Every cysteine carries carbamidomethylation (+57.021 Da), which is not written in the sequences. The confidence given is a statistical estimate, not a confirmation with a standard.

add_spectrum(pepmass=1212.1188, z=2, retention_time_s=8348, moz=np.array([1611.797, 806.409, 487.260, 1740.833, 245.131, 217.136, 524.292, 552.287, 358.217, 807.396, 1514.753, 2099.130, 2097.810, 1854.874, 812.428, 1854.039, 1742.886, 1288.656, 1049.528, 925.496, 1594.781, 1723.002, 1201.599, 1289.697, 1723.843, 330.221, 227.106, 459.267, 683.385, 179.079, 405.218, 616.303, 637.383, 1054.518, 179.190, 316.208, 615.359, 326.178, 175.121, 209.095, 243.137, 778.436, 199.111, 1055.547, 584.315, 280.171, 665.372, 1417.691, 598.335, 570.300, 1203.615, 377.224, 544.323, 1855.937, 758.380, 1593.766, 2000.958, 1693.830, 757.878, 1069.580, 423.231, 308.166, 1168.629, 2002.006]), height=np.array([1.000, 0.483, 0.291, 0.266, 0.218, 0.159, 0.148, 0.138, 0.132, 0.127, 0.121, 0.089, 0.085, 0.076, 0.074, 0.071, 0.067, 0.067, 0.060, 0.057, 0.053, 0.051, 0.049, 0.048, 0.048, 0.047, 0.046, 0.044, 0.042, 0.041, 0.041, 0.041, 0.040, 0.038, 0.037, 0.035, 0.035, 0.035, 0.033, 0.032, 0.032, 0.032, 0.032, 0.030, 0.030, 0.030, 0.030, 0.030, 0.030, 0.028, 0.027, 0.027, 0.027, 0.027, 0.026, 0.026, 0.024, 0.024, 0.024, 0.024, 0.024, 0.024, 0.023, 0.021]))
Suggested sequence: EPVPFIEPPESFEFYAQQLR
Probability correct: 0.99
Elemental formula: C115H163N25O33
Monoisotopic mass: 2422.1845 Da
Bonds covered: 16 of 19
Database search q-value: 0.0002
Protein match: Leucine-rich PPR motif-containing protein, mitochondrial (LRPPRC, P42704)
Residues: 1368-1387
Species: Homo sapiens
Peptide ends: one end was not made by the enzyme
Order taken from the database: E1-P2, Q17-L19
Fragment ions: y1 (175.121); a2 (199.111); b2-H2O (209.095); PF-CO internal (217.136); b2 (227.106); IE internal (243.137); PF internal (245.131); b3-H2O (308.166); b3 (326.178); PFI internal (358.217); b4-H2O (405.218); b4 (423.231); PFIE internal (487.260); y4 (544.323); b5-H2O (552.287); b5 (570.300); PFIEP internal (584.315); y5-NH3 (598.335); y5 (615.359); b6-H2O (665.372); b6 (683.385); y12²⁺ (757.878); y12²⁺ iso1 (758.380); y6 (778.436); y13²⁺ (806.409); b7 (812.428); y7 (925.496); y17²⁺ (1049.528); y8 (1054.518); y9 (1201.599); prec-NH3²⁺ (1203.615); y10 (1288.656); y11 (1417.691); y12 (1514.753); y13-H2O (1593.766); y13-NH3 (1594.781); y13 (1611.797); y14-NH3 (1723.843); y14 (1740.833); y16 (2000.958)

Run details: The sample derives from Homo sapiens. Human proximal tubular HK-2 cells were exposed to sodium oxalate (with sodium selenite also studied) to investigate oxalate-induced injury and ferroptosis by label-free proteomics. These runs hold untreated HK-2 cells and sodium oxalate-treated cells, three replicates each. Sample details: strain: HK-2; material: cells; treatment: sodium oxalate. Proteins were cut into peptides with trypsin. Fragmentation: HCD; instrument: Q Exactive.